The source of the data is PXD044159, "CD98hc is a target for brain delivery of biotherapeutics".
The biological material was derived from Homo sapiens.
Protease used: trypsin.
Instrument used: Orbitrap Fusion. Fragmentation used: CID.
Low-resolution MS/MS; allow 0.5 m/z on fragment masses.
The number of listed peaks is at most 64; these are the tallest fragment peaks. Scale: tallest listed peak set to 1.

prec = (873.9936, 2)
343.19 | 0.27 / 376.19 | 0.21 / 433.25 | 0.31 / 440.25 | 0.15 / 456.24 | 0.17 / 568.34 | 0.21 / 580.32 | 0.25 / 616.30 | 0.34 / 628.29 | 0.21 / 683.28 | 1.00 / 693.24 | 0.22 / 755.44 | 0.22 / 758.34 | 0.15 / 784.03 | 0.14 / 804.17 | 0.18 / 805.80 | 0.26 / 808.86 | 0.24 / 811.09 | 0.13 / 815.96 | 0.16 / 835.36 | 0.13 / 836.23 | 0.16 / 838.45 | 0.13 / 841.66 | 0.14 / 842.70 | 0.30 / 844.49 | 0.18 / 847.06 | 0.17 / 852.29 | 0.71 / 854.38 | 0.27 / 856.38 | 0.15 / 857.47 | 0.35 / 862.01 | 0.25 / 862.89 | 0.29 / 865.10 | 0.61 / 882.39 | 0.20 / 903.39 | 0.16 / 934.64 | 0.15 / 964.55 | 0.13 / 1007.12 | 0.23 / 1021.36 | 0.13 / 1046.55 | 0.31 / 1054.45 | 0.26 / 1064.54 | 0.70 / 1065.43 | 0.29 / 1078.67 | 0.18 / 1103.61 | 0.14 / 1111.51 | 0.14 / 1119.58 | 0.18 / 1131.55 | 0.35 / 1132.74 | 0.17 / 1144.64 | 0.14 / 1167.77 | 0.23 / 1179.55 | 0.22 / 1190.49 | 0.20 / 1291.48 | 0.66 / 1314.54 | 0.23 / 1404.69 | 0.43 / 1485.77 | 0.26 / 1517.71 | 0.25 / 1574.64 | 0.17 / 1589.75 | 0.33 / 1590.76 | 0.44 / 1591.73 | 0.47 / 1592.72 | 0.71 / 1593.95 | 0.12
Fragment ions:
b1: 343.19
b2: 456.24
y5: 616.30
b4: 628.29
b6: 844.49
precursor-H2O++: 865.10
y8: 903.39
y10: 1119.58
b9: 1131.55
b9 iso1: 1132.74
y11: 1190.49
y12: 1291.48
y13: 1404.69
b12: 1485.77
Proposed peptide: (tmt)-LITASETGEQLISR
Assignment confidence: very likely, 90%
Next best: (tmt)-PLQDQNELFGK(tmt) - long shot, 5%
PTMs: a TMT 6/10/11-plex tag on the N-terminus | Elemental formula: C72[13C]4H132N19[15N]O26 | Error: +0.0 ppm | Share of listed intensity explained: 24% | Backbone bonds with an ion: 7 of 13 | Protein match: Tetratricopeptide repeat protein 28 (TTC28, Q96AY4) | Residues: 1838-1851 | Protein's organism: Homo sapiens | Precursor neutral mass: 1745.973 Da